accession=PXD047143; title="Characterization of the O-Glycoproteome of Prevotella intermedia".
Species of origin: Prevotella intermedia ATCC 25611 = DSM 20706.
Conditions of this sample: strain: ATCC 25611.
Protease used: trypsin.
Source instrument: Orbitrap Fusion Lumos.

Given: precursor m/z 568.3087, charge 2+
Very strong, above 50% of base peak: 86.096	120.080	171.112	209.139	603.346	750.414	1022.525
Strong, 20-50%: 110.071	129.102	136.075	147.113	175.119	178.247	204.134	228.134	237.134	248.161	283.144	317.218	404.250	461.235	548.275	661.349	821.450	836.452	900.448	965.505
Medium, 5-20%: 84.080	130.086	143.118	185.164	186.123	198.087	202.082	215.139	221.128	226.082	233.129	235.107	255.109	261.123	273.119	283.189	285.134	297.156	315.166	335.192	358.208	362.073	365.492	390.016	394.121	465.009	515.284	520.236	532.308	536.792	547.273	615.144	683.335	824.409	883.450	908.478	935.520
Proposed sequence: LGGSAFAQSLGK
Assignment confidence: 99%
Mods: none; Calculated mass: 1134.6033 Da; Precursor error: -0.4 ppm; Cleavages seen: 11 of 11; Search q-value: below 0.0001; Source protein: Phosphoribosylformylglycinamidine synthase (purL, A0A2G8IAN7); Observed mass: 1134.603 Da
Fragment annotation: 86.096 imm L/I | 1022.525 y11+ | 750.414 y7+ | 603.346 y6+ | 171.112 b2+ | 120.080 imm F | 821.450 y8+ | 129.102 y1-H2O+ | 404.250 y4+ | 965.505 y10+ | 147.113 y1+ | 204.134 y2+ | 228.134 b3+ | 317.218 y3+ | 143.118 a2+ | 908.478 y9+ | 315.166 b4+ | 130.086 y1-NH3+ | 532.308 y5+ | 186.123 y2-H2O+ | 273.119 int(GGSA) | 297.156 b4-H2O+ | 84.080 imm K-NH3 | 515.284 y5-NH3+ | 202.082 int(GGS)